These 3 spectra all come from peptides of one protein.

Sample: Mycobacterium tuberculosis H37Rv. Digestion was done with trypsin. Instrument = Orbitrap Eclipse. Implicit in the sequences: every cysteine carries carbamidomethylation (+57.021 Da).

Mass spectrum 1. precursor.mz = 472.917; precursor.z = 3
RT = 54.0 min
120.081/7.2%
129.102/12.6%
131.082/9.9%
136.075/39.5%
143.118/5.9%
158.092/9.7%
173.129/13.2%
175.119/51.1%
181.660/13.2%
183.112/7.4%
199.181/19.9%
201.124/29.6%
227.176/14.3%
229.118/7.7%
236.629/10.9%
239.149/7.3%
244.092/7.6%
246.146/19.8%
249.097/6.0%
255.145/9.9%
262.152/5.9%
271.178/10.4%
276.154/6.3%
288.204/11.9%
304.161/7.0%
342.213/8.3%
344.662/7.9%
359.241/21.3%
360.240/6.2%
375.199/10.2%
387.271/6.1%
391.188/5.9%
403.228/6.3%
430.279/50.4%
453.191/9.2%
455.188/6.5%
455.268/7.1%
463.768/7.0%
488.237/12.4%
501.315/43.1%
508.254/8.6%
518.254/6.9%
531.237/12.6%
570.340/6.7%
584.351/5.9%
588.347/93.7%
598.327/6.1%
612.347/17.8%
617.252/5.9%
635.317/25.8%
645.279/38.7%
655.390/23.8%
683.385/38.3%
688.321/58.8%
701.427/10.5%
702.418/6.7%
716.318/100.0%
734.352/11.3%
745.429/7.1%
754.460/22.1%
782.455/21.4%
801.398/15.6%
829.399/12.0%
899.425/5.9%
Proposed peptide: VRCDGGALSAAALR
Estimated confidence: confident, 99%
Fragment ions: 120.081 = b2-NH3++, 158.092 = y1-NH3, 173.129 = int(LS-CO), 175.119 = y1, 183.112 = int(LS-H2O), 201.124 = int(LS), 239.149 = b2-NH3, 271.178 = y2-NH3, 288.204 = y2, 342.213 = y3-NH3, 359.241 = y3, 430.279 = y4, 501.315 = y5, 531.237 = b4, 570.340 = y6-H2O, 588.347 = y6, 645.279 = b6, 688.321 = a7, 701.427 = y7, 716.318 = b7, 754.460 = y8-H2O, 829.399 = b8
Probably mixed in: VRDLGAAVYPAER (3+), giving 304.161 = y2, 375.199 = y3, 612.347 = b6, 635.317 = y5, 683.385 = b7, 782.455 = b8

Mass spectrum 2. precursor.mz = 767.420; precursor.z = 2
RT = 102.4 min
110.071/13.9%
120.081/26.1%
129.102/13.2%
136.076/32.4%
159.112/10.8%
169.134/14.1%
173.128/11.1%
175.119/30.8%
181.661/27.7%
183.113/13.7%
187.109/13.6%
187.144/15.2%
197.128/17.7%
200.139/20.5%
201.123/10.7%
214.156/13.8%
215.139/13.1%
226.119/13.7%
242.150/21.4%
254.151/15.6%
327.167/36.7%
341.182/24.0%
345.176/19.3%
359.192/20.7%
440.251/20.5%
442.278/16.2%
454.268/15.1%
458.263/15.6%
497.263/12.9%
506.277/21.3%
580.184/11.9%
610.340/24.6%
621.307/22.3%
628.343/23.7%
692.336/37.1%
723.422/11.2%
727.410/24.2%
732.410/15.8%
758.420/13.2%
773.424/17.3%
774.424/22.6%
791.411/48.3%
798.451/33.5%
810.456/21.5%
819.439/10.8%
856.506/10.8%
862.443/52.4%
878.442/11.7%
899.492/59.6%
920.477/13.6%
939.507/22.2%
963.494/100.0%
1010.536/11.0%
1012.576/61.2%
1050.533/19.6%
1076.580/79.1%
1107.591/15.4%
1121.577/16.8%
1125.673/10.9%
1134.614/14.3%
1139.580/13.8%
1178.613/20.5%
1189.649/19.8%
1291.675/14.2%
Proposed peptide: VSGTILTAVADLM(+15.99)AR
Estimated confidence: confident, 99%
Fragment ions: 159.112 = a2, 175.119 = y1, 187.109 = b2, 226.119 = b3-H2O, 242.150 = int(AVA), 327.167 = b4-H2O, 345.176 = b4, 359.192 = int(SGTI), 440.251 = b5-H2O, 442.278 = y4-CH4SO, 458.263 = b5, 506.277 = y4, 621.307 = y5, 628.343 = y6-CH4SO, 692.336 = y6, 727.410 = y7-CH4SO, 758.420 = parent-H2O++, 791.411 = y7, 798.451 = y8-CH4SO, 862.443 = y8, 899.492 = y9-CH4SO, 963.494 = y9, 1012.576 = y10-CH4SO, 1076.580 = y10, 1189.649 = y11

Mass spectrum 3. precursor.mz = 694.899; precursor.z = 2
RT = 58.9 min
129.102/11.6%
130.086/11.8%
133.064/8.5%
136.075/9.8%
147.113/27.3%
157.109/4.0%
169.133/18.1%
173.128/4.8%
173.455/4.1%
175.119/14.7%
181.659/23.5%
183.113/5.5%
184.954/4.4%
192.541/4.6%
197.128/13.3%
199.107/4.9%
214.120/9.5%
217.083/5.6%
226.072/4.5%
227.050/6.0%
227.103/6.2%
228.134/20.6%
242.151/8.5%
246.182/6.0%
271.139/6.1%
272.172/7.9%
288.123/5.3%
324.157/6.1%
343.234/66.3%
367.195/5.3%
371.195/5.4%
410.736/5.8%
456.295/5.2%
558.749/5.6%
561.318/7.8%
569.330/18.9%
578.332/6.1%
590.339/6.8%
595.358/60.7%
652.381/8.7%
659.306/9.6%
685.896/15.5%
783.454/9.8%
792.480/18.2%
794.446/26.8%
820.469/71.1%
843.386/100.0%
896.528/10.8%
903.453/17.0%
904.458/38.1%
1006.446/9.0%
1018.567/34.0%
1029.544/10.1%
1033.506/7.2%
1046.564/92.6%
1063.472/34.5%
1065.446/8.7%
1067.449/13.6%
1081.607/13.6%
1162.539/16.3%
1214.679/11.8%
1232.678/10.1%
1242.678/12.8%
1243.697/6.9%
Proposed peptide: RPLIDGPAPEPVK
Estimated confidence: confident, 99%
Fragment ions: 129.102 = y1-H2O, 130.086 = y1-NH3, 147.113 = y1, 169.133 = int(PV-CO), 197.128 = int(PV), 199.107 = int(PE-CO), 227.103 = int(PE), 246.182 = y2, 324.157 = int(PEP), 343.234 = y3, 410.736 = b8++, 569.330 = y5, 578.332 = b5-NH3, 595.358 = b5, 652.381 = b6, 685.896 = parent-H2O++, 794.446 = y8, 820.469 = b8, 1018.567 = a10, 1029.544 = b10-NH3, 1046.564 = b10, 1214.679 = y12-H2O, 1232.678 = y12, 1242.678 = b12

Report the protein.
Sulfite reductase [ferredoxin] (sir, P9WJ03).

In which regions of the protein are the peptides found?
VRCDGGALSAAALR (98-111), RPLIDGPAPEPVK (314-326), VSGTILTAVADLMAR (353-367).

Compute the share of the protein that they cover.
Covered: 42 of 555 residues = 8%.